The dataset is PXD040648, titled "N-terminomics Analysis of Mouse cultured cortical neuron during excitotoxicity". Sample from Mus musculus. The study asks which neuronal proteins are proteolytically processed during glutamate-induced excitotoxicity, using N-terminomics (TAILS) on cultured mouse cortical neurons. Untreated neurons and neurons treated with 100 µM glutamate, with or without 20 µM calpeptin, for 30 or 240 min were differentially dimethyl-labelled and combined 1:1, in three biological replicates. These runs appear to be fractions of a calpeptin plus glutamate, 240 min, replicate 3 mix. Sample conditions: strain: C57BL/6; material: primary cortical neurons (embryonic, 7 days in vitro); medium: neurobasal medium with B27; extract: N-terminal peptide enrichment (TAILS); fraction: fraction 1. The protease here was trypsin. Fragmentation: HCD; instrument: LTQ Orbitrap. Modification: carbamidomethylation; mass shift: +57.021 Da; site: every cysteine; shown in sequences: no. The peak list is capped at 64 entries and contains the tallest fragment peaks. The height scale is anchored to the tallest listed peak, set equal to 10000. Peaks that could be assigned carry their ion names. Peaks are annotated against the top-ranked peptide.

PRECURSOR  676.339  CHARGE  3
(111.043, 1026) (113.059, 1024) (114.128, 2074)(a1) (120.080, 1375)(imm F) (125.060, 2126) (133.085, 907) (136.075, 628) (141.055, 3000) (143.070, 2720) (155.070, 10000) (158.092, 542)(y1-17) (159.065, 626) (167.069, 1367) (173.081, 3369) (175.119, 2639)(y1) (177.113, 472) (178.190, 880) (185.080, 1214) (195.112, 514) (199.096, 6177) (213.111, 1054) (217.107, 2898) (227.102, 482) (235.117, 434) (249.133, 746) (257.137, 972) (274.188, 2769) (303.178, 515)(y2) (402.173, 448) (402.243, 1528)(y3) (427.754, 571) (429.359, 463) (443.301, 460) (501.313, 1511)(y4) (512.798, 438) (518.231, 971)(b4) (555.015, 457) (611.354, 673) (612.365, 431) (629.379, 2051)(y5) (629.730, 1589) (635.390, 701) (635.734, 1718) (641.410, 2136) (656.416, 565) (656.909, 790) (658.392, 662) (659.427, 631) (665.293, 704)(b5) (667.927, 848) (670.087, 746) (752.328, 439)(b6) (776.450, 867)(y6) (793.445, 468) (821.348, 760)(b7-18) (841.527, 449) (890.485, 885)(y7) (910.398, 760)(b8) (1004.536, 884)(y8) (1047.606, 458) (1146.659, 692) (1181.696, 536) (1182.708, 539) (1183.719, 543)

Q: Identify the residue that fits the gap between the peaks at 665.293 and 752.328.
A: The separation is 87.035, consistent with serine (S) at residue mass 87.032.

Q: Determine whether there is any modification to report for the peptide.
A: Yes, dimethylation on the N-terminus and oxidation on M2.

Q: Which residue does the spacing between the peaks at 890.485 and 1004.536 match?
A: Here the gap is 114.051, a match for asparagine (N) with its residue mass of 114.043.

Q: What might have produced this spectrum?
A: [+28.0313]-LM[+15.9949]NDFSSALNNFQVVQR
Estimated probability: 0.90

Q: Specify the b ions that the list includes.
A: b4, b5, b6 and b8.

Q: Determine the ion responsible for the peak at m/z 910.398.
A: Assignment for m/z 910.398: b8, i.e. the first 8 residues (LMNDFSSA), charge 1+.

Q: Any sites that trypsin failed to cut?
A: No.

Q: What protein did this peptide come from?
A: Syntaxin-12 (Stx12, Q9ER00), residues 106 to 122.